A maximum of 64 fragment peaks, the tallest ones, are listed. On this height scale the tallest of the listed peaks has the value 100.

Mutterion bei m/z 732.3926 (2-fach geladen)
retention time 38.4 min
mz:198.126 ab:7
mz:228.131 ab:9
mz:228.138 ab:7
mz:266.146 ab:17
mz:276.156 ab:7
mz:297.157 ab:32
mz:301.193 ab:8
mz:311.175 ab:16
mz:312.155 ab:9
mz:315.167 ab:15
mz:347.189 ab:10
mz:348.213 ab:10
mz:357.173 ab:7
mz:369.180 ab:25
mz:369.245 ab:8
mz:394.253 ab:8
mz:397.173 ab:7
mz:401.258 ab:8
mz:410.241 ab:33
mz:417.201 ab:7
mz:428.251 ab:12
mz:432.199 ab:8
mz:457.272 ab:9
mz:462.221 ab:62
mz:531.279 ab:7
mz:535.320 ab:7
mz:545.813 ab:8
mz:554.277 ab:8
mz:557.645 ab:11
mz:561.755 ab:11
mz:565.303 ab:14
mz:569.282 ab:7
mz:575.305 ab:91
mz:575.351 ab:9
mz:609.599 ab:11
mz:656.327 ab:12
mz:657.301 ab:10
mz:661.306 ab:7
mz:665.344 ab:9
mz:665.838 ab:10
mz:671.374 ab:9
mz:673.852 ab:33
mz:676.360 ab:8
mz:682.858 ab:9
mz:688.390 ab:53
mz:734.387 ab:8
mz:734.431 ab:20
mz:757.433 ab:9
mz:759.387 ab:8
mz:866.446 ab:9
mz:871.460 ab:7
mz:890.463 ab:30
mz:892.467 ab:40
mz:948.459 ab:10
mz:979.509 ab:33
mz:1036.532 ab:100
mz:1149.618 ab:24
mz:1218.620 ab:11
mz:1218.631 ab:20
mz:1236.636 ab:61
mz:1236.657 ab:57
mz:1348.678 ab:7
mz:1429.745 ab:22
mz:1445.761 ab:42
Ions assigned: 228.138 b2 | 276.156 y2 | 297.157 b3-H2O | 315.167 b3 | 410.241 b4-H2O | 428.251 b4 | 462.221 y4 | 575.305 y5 | 673.852 y13-H2O(2+) | 682.858 y13(2+) | 688.390 y6 | 979.509 y9 | 1036.532 y10 | 1149.618 y11 | 1218.631 y12-H2O | 1236.657 y12
Putative peptide: VQSLGSGFIIDAEK, probability 0.99
PTMs: none; Monoisotopic mass: 1462.7668 Da; Precursor error: +2.7 ppm; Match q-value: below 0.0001; Species: Brucella abortus; Residues whose order the peaks leave open: S6-F8, D11-A12, E13-K14

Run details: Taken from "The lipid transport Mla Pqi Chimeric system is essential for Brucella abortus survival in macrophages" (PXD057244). Species: Brucella abortus. Recorded for this sample: material: cell lysate; extract: Strep-tag affinity pull-down of MpcA (MagStrep XT beads). The peptides come from proteins digested with trypsin. Mass spectrometer used: timsTOF Pro.